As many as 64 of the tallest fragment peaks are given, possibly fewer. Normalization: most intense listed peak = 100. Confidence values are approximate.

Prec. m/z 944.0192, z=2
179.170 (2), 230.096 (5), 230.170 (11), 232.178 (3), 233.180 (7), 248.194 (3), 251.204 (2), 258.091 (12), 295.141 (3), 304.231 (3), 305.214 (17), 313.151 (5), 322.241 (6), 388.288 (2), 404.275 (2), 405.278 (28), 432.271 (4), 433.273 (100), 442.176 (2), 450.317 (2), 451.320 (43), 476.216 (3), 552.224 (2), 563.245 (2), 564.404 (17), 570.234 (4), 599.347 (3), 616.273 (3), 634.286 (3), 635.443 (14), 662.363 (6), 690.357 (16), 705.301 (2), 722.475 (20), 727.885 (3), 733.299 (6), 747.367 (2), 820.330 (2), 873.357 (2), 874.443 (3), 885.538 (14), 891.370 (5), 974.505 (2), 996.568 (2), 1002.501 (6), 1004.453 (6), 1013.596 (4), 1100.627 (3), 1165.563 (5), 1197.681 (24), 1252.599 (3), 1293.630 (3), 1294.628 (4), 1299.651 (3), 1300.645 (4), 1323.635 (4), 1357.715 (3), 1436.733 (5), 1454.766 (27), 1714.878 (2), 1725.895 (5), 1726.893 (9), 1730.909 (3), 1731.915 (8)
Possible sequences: {"[+304.2071]-QPC[+57.0215]PSQYSAIK[+304.2071]": 0.99}
Modifications: a TMTpro tag on the N-terminus, carbamidomethylation on C3 and a TMTpro tag on K11
Molecular formula: C71[13C]14H137N17[15N]4O24S
Backbone bonds with an ion: 10 of 10
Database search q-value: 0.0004
Source protein: 3'(2'),5'-bisphosphate nucleotidase 1 (BPNT1, O95861)
Protein's organism: Homo sapiens
Observed mass: 1886.024 Da
Peak annotations:
179.170 2 ?
230.096 5 internal-PC[+57.0215]-CO
230.170 11 ?
232.178 3 ?
233.180 7 ?
248.194 3 ?
251.204 2 ?
258.091 12 internal-PC[+57.0215]
295.141 3 internal-PSQ-H2O
304.231 3 ?
305.214 17 intact tag
313.151 5 internal-PSQ
322.241 6 ?
388.288 2 ?
404.275 2 ?
405.278 28 a1
432.271 4 ?
433.273 100 b1
442.176 2 internal-PC[+57.0215]PS
450.317 2 ?
451.320 43 y1
476.216 3 internal-PSQY
552.224 2 ?
563.245 2 internal-PSQYS
564.404 17 y2
570.234 4 internal-PC[+57.0215]PSQ
599.347 3 y8^2+
616.273 3 ?
634.286 3 internal-PSQYSA
635.443 14 y3
662.363 6 a3
690.357 16 b3
705.301 2 ?
722.475 20 y4
727.885 3 y10^2+
733.299 6 internal-PC[+57.0215]PSQY
747.367 2 ?
820.330 2 ?
873.357 2 ?
874.443 3 b5
885.538 14 y5
891.370 5 ?
974.505 2 a6
996.568 2 y6-NH3
1002.501 6 b6
1004.453 6 ?
1013.596 4 y6
1100.627 3 y7
1165.563 5 b7
1197.681 24 y8
1252.599 3 b8
1293.630 3 ?
1294.628 4 ?
1299.651 3 ?
1300.645 4 ?
1323.635 4 b9
1357.715 3 y9
1436.733 5 ?
1454.766 27 y10
1714.878 2 ?
1725.895 5 ?
1726.893 9 ?
1730.909 3 ?
1731.915 8 ?

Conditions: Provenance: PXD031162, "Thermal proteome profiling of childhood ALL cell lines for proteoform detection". The sample was prepared from Homo sapiens. Enzyme used for proteolysis: trypsin. Note that the data were acquired on Q Exactive HF with HCD fragmentation.